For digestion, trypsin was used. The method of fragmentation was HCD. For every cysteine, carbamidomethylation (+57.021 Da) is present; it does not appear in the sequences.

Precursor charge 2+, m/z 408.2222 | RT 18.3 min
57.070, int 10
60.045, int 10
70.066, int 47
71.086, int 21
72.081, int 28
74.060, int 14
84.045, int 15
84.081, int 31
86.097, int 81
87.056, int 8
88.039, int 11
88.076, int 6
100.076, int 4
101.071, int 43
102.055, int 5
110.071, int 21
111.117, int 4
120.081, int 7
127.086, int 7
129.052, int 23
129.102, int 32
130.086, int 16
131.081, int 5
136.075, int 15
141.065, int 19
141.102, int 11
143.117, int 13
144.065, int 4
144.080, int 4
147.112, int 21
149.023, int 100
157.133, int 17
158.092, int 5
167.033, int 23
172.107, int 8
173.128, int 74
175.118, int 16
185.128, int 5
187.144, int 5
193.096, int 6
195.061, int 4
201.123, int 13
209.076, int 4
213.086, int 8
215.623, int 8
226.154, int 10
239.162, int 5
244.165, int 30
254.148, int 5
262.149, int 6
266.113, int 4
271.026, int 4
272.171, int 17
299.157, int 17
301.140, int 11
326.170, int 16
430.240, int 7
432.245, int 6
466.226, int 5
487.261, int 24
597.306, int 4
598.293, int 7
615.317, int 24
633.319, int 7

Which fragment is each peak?
* 60.045 = a_1
* 70.066 = P immonium
* 84.045 = Q-NH3 immonium
* 86.097 = L/I immonium
* 101.071 = Q immonium
* 158.092 = y_1-NH3
* 173.128 = a_2
* 175.118 = y_1
* 201.123 = b_2
* 215.623 = y_4²⁺
* 262.149 = y_2
* 299.157 = y_6-H2O²⁺
* 430.240 = y_4
* 466.226 = b_5-NH3
* 487.261 = y_5
* 597.306 = y_6-H2O
* 598.293 = y_6-NH3
* 615.317 = y_6

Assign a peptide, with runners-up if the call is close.
* SIQGPASR 98%

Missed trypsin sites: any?
No site was missed.

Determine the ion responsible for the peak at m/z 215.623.
m/z 215.623 = y_4²⁺; the last 4 residues (PASR), charge 2+.

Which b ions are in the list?
b2.